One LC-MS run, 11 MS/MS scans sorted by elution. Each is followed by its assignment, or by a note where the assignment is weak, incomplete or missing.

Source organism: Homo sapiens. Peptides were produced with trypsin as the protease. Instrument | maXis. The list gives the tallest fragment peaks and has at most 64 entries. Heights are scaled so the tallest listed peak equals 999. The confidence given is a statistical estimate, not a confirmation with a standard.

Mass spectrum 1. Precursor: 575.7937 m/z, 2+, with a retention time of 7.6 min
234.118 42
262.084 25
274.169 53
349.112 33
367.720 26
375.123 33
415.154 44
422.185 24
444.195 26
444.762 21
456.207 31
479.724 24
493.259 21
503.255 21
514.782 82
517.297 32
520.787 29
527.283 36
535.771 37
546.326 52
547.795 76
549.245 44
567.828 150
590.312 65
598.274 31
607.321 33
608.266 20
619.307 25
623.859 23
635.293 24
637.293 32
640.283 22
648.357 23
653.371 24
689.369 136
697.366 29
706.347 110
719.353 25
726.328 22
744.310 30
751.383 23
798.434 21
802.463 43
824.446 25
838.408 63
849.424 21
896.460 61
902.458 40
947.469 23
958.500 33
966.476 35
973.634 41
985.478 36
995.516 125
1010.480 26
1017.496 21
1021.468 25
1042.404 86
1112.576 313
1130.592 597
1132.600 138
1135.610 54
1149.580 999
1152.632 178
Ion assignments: -
Match: none found

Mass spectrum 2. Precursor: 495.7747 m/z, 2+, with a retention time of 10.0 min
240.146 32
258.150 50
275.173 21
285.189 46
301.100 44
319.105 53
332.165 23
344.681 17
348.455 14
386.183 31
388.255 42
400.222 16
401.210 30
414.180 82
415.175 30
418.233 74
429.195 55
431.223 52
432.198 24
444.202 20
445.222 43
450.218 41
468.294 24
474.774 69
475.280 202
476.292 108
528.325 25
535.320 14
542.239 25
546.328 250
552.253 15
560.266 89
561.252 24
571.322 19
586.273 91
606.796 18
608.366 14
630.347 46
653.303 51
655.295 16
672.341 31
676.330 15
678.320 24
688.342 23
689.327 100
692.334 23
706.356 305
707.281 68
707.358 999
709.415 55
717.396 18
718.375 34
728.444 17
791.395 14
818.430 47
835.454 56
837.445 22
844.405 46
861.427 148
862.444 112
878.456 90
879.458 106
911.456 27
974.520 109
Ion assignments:
- 258.150: y2-NH3
- 275.173: y2
- 285.189: b2
- 319.105: int. C(+57.02)AS
- 344.681: y6-H2O(2+)
- 388.255: y3
- 400.222: int. ASLQ
- 445.222: b3
- 475.280: y4
- 546.328: y5
- 586.273: b5-NH3
- 688.342: y6-H2O
- 689.327: y6-NH3
- 706.356: y6
Match: LK(+43.01)C(+57.02)ASLQK (medium); (+43.01)-LKC(+57.02)ASLQK (very low)
Too few site-determining ions to place the modification firmly.
Taxon: Homo sapiens

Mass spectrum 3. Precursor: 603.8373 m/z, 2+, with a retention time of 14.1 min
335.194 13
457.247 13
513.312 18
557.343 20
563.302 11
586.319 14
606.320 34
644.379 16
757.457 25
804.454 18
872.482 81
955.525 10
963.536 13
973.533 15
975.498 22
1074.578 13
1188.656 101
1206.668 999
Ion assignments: -
Match: none found

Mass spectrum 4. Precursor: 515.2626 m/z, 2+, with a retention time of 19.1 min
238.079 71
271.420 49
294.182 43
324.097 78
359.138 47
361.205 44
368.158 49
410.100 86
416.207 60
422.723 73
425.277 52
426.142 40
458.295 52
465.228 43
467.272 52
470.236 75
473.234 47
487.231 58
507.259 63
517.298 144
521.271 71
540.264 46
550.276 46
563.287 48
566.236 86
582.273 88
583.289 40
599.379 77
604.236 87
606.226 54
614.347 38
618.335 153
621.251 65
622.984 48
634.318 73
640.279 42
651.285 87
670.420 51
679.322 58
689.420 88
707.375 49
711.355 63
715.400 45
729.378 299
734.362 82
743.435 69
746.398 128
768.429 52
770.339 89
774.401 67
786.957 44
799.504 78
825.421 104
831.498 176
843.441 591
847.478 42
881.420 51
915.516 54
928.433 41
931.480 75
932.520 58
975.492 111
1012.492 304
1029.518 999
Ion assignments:
- 458.295: y4
- 618.335: y5
- 651.285: b5-H2O
- 729.378: y6-NH3
- 746.398: y6
- 770.339: b6
- 825.421: y7-H2O
- 843.441: y7
Match: WPQC(+57.02)PTIK (high)
Precursor mass error: -0.7 ppm | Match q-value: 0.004 | Taxon: Homo sapiens

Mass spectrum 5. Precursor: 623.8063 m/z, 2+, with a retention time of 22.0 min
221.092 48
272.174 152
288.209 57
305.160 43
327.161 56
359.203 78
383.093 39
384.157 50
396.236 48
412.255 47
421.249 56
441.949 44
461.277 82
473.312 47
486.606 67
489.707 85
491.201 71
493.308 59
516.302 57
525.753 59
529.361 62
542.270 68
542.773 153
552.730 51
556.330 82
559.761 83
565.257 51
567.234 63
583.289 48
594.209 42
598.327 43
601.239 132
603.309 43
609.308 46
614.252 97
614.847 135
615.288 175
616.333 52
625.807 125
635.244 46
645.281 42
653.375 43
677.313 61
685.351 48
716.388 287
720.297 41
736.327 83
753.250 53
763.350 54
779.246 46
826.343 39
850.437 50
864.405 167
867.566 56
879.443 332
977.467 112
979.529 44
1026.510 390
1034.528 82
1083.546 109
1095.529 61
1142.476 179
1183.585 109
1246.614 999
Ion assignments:
- 221.092: b2
- 305.160: y2-NH3
- 421.249: y3
- 542.270: y8(2+)
- 614.252: b5-H2O
- 615.288: prec-NH3(2+)
- 716.388: y5
- 826.343: b6
- 879.443: y6
- 1026.510: y7
- 1083.546: y8
Match: YGFYTH(+57.02)VFR (medium)

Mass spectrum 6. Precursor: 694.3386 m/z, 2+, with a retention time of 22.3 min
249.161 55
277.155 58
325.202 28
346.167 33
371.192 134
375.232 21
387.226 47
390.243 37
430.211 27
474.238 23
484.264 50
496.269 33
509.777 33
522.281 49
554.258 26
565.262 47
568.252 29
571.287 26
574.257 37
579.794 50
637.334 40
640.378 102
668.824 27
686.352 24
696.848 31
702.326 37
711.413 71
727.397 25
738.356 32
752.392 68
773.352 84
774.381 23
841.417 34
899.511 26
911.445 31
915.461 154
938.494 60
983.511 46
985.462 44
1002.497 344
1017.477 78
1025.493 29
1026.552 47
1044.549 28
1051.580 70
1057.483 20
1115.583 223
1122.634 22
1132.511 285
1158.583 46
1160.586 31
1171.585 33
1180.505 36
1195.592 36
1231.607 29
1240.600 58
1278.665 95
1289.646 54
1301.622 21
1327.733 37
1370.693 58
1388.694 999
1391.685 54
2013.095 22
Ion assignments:
- 346.167: y3-NH3
- 371.192: b3
- 565.262: y5
- 686.352: b6
- 702.326: y6
- 773.352: y7
- 1017.477: y9
- 1025.493: b9
- 1132.511: y10
- 1240.600: b11
Match: (+57.02)-VVDLMAHMASKE (medium)

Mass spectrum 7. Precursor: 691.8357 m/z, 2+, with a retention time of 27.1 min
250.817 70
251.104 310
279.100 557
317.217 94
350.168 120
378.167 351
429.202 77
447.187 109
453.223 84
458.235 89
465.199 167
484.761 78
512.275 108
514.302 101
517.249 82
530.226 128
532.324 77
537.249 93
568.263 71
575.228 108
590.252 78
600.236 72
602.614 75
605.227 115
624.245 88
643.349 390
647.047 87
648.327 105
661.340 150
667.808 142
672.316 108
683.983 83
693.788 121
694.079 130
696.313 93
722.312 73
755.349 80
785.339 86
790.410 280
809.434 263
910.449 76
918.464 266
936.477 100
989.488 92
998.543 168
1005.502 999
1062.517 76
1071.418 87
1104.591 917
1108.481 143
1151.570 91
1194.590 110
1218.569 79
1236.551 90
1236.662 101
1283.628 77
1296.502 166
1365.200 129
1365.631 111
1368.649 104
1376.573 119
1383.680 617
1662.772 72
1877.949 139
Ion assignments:
- 251.104: a2
- 279.100: b2
- 317.217: y3
- 350.168: a3
- 378.167: b3
- 447.187: b4-H2O
- 465.199: b4
- 514.302: y6
- 643.349: y7
- 722.312: b6-H2O
- 790.410: y8
- 918.464: y9
- 1005.502: y10
- 1236.551: b12
Match: DYVSQFEGS(-18.01)ALGK (medium); DYVSQFE(-18.01)GSALGK (very low)
Too few site-determining ions to place the modification firmly.
Taxon: Homo sapiens

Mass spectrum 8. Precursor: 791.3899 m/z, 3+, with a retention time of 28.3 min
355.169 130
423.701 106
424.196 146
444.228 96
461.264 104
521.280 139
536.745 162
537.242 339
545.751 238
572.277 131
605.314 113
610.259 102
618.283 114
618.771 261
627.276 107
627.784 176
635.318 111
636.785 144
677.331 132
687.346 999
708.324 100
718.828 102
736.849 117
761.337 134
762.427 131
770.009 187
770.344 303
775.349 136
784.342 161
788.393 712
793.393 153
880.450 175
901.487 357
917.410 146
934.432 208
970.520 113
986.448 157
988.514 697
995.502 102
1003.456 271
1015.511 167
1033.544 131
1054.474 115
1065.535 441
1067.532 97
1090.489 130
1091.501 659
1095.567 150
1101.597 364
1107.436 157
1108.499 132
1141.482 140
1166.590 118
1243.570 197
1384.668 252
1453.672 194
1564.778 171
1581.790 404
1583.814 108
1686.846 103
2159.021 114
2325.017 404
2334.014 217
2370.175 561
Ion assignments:
- 444.228: y3-NH3
- 545.751: b10-H2O(2+)
- 572.277: y4-H2O
- 627.276: b11-H2O(2+)
- 627.784: b11-NH3(2+)
- 687.346: y5
- 775.349: b6-NH3
- 788.393: y6
- 901.487: y7
- 917.410: b8-NH3
- 934.432: b8
- 988.514: y8
- 1003.456: b9-H2O
- 1090.489: b10-H2O
- 1101.597: y9
- 1108.499: b10
- 1384.668: b12
- 1453.672: b13-H2O
Match: QSNNK(+57.02)YAASSYLSLTPEQWK (very low); (+57.02)-QSNNKYAASSYLSLTPEQWK (very low)
Too few site-determining ions to place the modification firmly.

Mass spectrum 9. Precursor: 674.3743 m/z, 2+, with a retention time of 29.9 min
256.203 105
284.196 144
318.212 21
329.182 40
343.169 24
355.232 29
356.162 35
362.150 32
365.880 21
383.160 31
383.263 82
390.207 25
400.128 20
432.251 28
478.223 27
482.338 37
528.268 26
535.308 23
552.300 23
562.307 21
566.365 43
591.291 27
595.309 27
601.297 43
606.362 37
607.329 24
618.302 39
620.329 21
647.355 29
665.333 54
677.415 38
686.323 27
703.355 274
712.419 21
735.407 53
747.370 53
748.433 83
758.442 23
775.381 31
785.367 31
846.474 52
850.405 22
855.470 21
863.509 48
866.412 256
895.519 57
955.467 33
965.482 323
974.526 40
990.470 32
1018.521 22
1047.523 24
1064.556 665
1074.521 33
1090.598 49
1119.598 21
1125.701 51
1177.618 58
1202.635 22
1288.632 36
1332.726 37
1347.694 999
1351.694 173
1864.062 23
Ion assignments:
- 256.203: a2
- 284.196: b2
- 383.263: b3
- 965.482: y7
- 1047.523: y8-NH3
- 1064.556: y8
- 1177.618: y9
Match: (+57.02)-LLVHQRMHTR (very low)

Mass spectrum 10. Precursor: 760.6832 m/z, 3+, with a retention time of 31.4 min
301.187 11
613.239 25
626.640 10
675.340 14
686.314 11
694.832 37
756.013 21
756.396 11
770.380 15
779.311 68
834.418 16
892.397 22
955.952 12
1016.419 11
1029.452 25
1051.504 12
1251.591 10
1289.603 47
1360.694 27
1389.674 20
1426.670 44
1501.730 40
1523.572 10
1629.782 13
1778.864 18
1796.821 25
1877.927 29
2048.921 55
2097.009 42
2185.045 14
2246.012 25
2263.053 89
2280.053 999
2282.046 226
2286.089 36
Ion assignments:
- 613.239: b5
- 686.314: b11-NH3(2+)
- 694.832: b11(2+)
- 770.380: y13(2+)
- 779.311: y7
- 834.418: y14(2+)
- 892.397: y8
- 1029.452: y9
- 1051.504: y18-H2O(2+)
- 1251.591: b10
- 1289.603: y11
- 1426.670: y12
- 1501.730: b12
- 1778.864: y15-NH3
- 2048.921: b17
- 2280.053: prec
Match: C(+57.02)LN(-17.03)NQQLHFLHIGSC(+57.02)QDGR (very low); C(+57.02)LNN(-17.03)QQLHFLHIGSC(+57.02)QDGR (very low); C(+57.02)LNNQ(-17.03)QLHFLHIGSC(+57.02)QDGR (very low)
Too few site-determining ions to place the modification firmly.

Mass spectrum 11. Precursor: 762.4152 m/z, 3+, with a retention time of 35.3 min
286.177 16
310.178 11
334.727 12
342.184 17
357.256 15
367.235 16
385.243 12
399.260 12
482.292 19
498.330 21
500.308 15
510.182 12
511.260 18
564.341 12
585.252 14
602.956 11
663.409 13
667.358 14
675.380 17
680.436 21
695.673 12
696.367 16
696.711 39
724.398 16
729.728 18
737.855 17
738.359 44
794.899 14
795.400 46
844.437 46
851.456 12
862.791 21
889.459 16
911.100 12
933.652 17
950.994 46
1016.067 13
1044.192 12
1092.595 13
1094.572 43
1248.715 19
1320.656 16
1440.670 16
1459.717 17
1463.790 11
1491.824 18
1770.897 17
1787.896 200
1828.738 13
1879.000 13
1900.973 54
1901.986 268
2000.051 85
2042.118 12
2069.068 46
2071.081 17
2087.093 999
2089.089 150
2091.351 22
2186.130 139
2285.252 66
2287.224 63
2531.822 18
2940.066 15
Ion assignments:
- 286.177: b3
- 310.178: y2
- 367.235: b4-H2O
- 385.243: b4
- 399.260: int. VSVL
- 498.330: b5
- 667.358: y16(3+)
- 680.436: b7-H2O
- 696.367: y17(3+)
- 737.855: y11(2+)
- 795.400: y6
- 950.994: y15(2+)
- 1094.572: y8
- 1770.897: y14-NH3
- 1787.896: y14
- 1900.973: y15
- 2000.051: y16
- 2069.068: y17-H2O
- 2087.093: y17
- 2186.130: y18
Match: VVSVLTVLHQDWLNGK(+57.02)EYK (low); VVSVLTVLHQDWLNGKE(+57.02)YK (very low)
Too few site-determining ions to place the modification firmly.